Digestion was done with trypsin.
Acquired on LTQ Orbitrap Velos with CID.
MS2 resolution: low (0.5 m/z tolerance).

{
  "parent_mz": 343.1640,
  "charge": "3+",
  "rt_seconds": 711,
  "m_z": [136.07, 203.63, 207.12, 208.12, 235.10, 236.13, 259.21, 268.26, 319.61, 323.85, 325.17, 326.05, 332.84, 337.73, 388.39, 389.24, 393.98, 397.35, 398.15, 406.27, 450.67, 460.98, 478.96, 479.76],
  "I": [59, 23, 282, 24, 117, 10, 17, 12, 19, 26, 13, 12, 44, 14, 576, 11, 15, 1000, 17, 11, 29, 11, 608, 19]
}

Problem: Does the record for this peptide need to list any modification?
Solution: No, nothing to report.

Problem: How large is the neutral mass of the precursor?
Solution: From (m/z − 1.00728) × 3 we get 1026.470 Da.

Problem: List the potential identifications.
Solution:
* AYEEEMKK (confident, 99%)

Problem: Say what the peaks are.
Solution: 397.35 (y6^2+), 478.96 (y7^2+), 388.39 (y6-H2O^2+ or y3-H2O), 207.12 (a2), 235.10 (b2), 136.07 (Imm-Y), 332.84 (y5^2+), 323.85 (y5-H2O^2+), 203.63 (y3^2+)

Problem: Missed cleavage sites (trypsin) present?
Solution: 1, on the C-terminal side of K7.